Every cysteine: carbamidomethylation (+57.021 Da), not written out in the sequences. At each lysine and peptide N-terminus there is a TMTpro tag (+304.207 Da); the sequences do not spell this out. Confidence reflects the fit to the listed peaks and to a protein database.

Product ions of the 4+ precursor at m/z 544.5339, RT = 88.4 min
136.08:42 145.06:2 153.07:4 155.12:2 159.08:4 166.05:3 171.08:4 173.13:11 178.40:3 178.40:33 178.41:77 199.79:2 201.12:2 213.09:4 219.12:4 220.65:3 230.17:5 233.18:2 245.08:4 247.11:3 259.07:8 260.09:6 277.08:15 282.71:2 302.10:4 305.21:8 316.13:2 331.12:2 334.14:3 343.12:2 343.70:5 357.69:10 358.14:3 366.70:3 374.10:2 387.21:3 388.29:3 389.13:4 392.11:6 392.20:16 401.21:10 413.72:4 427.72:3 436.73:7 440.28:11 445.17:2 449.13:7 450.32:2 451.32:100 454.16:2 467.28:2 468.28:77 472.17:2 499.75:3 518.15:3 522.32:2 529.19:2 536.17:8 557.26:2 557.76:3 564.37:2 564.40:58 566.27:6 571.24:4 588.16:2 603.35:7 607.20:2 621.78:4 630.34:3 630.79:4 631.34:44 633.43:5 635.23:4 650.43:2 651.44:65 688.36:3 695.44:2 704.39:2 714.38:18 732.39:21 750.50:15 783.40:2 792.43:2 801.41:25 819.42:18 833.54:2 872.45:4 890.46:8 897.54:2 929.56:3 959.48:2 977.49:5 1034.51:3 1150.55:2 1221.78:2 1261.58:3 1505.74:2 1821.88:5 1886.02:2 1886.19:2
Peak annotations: 136.08 immonium Y | 145.06 int SG | 159.08 int SA | 173.13 int SL-CO | 201.12 int SL | 219.12 int M[Oxidation]V-CO | 245.08 int DE | 247.11 int M[Oxidation]V | 259.07 int EM[Oxidation]-H2O | 260.09 int SGD | 277.08 int EM[Oxidation] | 282.71 y2++ | 302.10 int GDE | 305.21 cleaved tag | 316.13 int M[Oxidation]VS-H2O | 331.12 int ASGD | 334.14 int M[Oxidation]VS | 374.10 int DEM[Oxidation]-H2O | 389.13 int SGDE | 392.11 int DEM[Oxidation] | 440.28 a1 | 449.13 int GDEM[Oxidation] | 451.32 y1 | 468.28 b1 | 564.40 y2 | 603.35 a2 | 631.34 b2 | 633.43 y3-H2O | 651.44 y3 | 704.39 a3 | 714.38 b3-H2O | 732.39 b3 | 750.50 y4 | 801.41 b4-H2O | 819.42 b4 | 833.54 y5-CH4SO | 872.45 b5-H2O | 890.46 b5 | 897.54 y5 | 959.48 b6-H2O | 977.49 b6 | 1034.51 b7
Peptide call: YYTSASGDEM[Oxidation]VSLK (almost certain)
Modifications: oxidation on M10
Elemental formula: C83[13C]14H153N17[15N]4O32S
Calculated monoisotopic mass: 2174.1062 Da
Mass error: +0.1 ppm
Intensity explained: 67%
Backbone bonds with an ion: 12 of 13
Measured neutral mass: 2174.106 Da
Order not shown by the fragments: D8-E9

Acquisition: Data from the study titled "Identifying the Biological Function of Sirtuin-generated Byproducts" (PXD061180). Biological source: Homo sapiens. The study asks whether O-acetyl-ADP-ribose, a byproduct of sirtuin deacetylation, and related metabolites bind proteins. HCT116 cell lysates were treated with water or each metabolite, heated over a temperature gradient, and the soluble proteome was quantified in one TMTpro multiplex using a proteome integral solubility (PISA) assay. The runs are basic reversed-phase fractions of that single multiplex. Sample details: strain: HCT116; material: cell lysate; extract: soluble fraction after 48-58 °C heat gradient; multiplexed treatments: water control, O-acetyl-ADP-ribose, ADP-ribose, nicotinamide, NAD, AMP (1 mM each). Protein cleavage by trypsin. Peptides were fragmented with HCD and the spectra were recorded on Orbitrap Fusion Lumos.